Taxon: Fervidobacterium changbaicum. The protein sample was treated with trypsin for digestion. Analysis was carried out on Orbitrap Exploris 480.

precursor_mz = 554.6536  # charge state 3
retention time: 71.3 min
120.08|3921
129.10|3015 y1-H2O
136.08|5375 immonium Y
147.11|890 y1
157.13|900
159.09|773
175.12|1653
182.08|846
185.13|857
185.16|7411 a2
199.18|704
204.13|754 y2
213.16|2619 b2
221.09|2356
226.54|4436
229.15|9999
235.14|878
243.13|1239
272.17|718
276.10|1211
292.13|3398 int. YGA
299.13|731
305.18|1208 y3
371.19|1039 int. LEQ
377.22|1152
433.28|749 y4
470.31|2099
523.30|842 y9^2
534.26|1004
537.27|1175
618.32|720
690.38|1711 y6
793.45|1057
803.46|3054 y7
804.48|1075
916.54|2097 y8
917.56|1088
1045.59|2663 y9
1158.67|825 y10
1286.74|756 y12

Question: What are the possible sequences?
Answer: IVYGAIEILEQKTGK
Estimated probability: 0.99

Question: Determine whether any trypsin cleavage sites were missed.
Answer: Yes; the enzyme missed 1, after K12.

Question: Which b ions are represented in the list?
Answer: b2.

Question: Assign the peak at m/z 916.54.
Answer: Peak m/z 916.54 -> y8: the last 8 residues (ILEQKTGK), charge 1+.